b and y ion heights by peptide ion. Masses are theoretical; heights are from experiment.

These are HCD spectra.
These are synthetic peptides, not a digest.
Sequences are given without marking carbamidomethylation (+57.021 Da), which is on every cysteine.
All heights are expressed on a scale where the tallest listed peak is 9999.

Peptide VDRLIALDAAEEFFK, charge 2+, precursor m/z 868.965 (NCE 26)
147.113 = 3332 "y1" | 294.181 = 6664 "y2" | 441.250 = 6664 "y3" | 648.843 = 3332 "b12++"
761.917 = 9999 "y13++" | 841.409 = 6664 "y7" | 896.520 = 6664 "b8" | 1296.679 = 3332 "b12"
1443.748 = 3332 "b13"

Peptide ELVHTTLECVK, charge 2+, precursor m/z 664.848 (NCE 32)
147.113 = 3100 "y1" | 243.134 = 5097 "b2" | 246.181 = 1600 "y2" | 342.202 = 400 "b3"
406.212 = 2300 "y3" | 462.245 = 300 "b8++" | 479.261 = 1800 "b4" | 494.250 = 8798 "y8++"
535.254 = 1600 "y4" | 543.784 = 2099 "y9++" | 580.309 = 900 "b5" | 600.326 = 700 "y10++"
648.339 = 1400 "y5" | 681.357 = 700 "b6" | 749.386 = 4199 "y6" | 794.441 = 800 "b7"
850.434 = 9999 "y7" | 923.483 = 1700 "b8" | 987.493 = 5800 "y8" | 1083.514 = 1000 "b9"
1086.561 = 1500 "y9" | 1182.582 = 400 "b10"

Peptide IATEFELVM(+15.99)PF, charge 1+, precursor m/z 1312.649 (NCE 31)
166.086 = 900 "y1" | 185.128 = 700 "b2" | 263.139 = 5800 "y2" | 286.176 = 600 "b3"
410.174 = 4599 "y3" | 415.219 = 1800 "b4" | 562.287 = 1800 "b5" | 691.330 = 9999 "b6"
804.414 = 4399 "b7" | 903.482 = 2199 "b8"

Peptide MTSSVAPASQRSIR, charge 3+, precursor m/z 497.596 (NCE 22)
233.095 = 1899 "b2" | 457.762 = 800 "y8++" | 493.281 = 2600 "y9++" | 542.815 = 1200 "y10++"
586.331 = 1700 "y11++" | 629.847 = 9999 "y12++" | 680.371 = 3300 "y13++"

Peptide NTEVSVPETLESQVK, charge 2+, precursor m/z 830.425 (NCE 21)
216.098 = 1100 "b2" | 345.140 = 1000 "b3" | 444.209 = 1500 "b4" | 461.272 = 200 "y4"
531.241 = 600 "b5" | 590.314 = 200 "y5" | 630.309 = 800 "b6" | 722.880 = 200 "y13++"
804.446 = 100 "y7" | 1030.542 = 9999 "y9" | 1129.610 = 700 "y10" | 1216.642 = 2500 "y11"
1315.710 = 800 "y12" | 1444.753 = 300 "y13"

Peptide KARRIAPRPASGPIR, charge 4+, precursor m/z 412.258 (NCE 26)
175.119 = 5698 "y1" | 193.132 = 700 "y3++" | 221.642 = 500 "y4++" | 256.674 = 3100 "b4++"
317.210 = 4499 "b8+++" | 348.735 = 500 "b6++" | 349.203 = 2199 "y7++" | 373.240 = 300 "b10+++"
385.256 = 1600 "y3" | 402.251 = 2700 "b11+++" | 421.258 = 6899 "b12+++" | 430.930 = 1200 "y12+++"
442.277 = 2600 "y4" | 453.609 = 4599 "b13+++" | 475.312 = 2199 "b8++" | 491.304 = 9999 "b14+++"
506.643 = 700 "y14+++" | 511.299 = 900 "y10++" | 529.309 = 3501 "y5" | 567.841 = 4299 "y11++"
600.346 = 600 "y6" | 631.384 = 700 "b12++" | 697.399 = 1000 "y7"

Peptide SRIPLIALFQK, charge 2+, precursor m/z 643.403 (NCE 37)
147.113 = 2700 "y1" | 244.140 = 1700 "b2" | 275.171 = 1800 "y2" | 340.726 = 700 "b6++"
357.224 = 1000 "b3" | 376.245 = 2500 "b7++" | 422.240 = 2199 "y3" | 432.787 = 400 "b8++"
465.295 = 100 "y8++" | 535.324 = 800 "y4" | 567.361 = 2900 "b5" | 606.361 = 900 "y5"
680.445 = 3601 "b6" | 719.445 = 300 "y6" | 751.482 = 9999 "b7" | 832.529 = 100 "y7"
864.567 = 8500 "b8" | 929.582 = 600 "y8" | 1011.635 = 3899 "b9" | 1042.666 = 200 "y9"
1139.693 = 1600 "b10"

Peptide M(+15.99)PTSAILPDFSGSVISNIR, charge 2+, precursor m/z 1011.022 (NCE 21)
175.119 = 400 "y1" | 245.095 = 600 "b2" | 288.203 = 200 "y2" | 346.143 = 500 "b3"
402.246 = 200 "y3" | 433.175 = 400 "b4" | 489.278 = 800 "y4" | 504.212 = 1700 "b5"
602.362 = 400 "y5" | 617.296 = 4799 "b6" | 646.336 = 300 "y12++" | 702.878 = 200 "y13++"
730.380 = 8100 "b7" | 827.433 = 100 "b8" | 845.484 = 400 "y8" | 888.978 = 400 "y17++"
932.516 = 600 "y9" | 937.505 = 200 "y18++" | 942.460 = 300 "b9" | 1079.584 = 600 "y10"
1089.529 = 300 "b10" | 1176.561 = 100 "b11" | 1194.611 = 200 "y11" | 1291.664 = 9999 "y12"
1320.614 = 200 "b13" | 1404.748 = 3100 "y13" | 1517.832 = 900 "y14" | 1532.766 = 200 "b15"
1588.869 = 300 "y15" | 1675.901 = 300 "y16"

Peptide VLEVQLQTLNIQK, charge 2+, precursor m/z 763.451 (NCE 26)
147.113 = 1600 "y1" | 213.160 = 6601 "b2" | 275.171 = 2199 "y2" | 342.202 = 8900 "b3"
388.255 = 1600 "y3" | 441.271 = 3300 "b4" | 502.298 = 4699 "y4" | 543.319 = 700 "y9++"
569.329 = 2500 "b5" | 592.854 = 1100 "y10++" | 615.382 = 2199 "y5" | 657.375 = 700 "y11++"
682.413 = 2500 "b6" | 713.917 = 600 "y12++" | 716.430 = 5800 "y6" | 810.472 = 1100 "b7"
844.489 = 7699 "y7" | 911.520 = 900 "b8" | 957.573 = 9901 "y8" | 1024.604 = 700 "b9"
1085.631 = 9999 "y9" | 1138.647 = 600 "b10" | 1184.700 = 6201 "y10" | 1251.731 = 1100 "b11"
1313.742 = 5097 "y11" | 1379.789 = 300 "b12" | 1426.826 = 200 "y12"

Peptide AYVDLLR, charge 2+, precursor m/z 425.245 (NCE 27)
175.119 = 500 "y1" | 235.108 = 2800 "b2" | 288.203 = 200 "y2" | 308.195 = 100 "y5++"
334.176 = 100 "b3" | 389.727 = 200 "y6++" | 401.287 = 1999 "y3" | 516.314 = 5000 "y4"
615.382 = 9999 "y5" | 778.446 = 700 "y6"

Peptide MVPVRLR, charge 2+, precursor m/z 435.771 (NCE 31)
175.119 = 900 "y1" | 231.116 = 900 "b2" | 288.203 = 200 "y2" | 320.716 = 9999 "y5++"
370.250 = 1000 "y6++" | 444.304 = 100 "y3" | 543.373 = 200 "y4" | 583.338 = 300 "b5"
640.425 = 4699 "y5" | 696.423 = 200 "b6" | 739.494 = 200 "y6"

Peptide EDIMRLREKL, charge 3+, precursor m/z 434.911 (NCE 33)
132.102 = 2199 "y1" | 245.077 = 600 "b2" | 260.197 = 300 "y2" | 389.239 = 100 "y3"
457.747 = 1000 "b7++" | 473.287 = 7900 "y7++" | 522.269 = 6401 "b8++" | 529.829 = 6498 "y8++"
545.341 = 500 "y4" | 586.316 = 9999 "b9++" | 587.342 = 8798 "y9++" | 658.425 = 700 "y5"

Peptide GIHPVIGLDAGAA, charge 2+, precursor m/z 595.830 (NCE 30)
161.092 = 4899 "y2" | 171.113 = 1300 "b2" | 218.114 = 1899 "y3" | 289.151 = 800 "y4"
308.172 = 2500 "b3" | 337.703 = 200 "b7++" | 394.245 = 1000 "b8++" | 405.224 = 300 "b4"
451.758 = 7201 "b9++" | 487.277 = 4499 "b10++" | 504.293 = 1500 "b5" | 515.788 = 4299 "b11++"
551.306 = 700 "b12++" | 617.377 = 3798 "b6" | 674.398 = 3000 "b7" | 787.482 = 2800 "b8"
902.509 = 8598 "b9" | 973.547 = 3200 "b10" | 1030.568 = 9999 "b11" | 1101.605 = 600 "b12"

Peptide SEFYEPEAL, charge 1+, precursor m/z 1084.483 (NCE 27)
132.102 = 100 "y1" | 203.139 = 200 "y2" | 217.082 = 700 "b2" | 332.182 = 300 "y3"
364.150 = 2099 "b3" | 429.234 = 9999 "y4" | 527.214 = 800 "b4" | 558.277 = 500 "y5"
656.256 = 900 "b5" | 721.340 = 100 "y6" | 753.309 = 100 "b6" | 882.352 = 200 "b7"
953.389 = 500 "b8"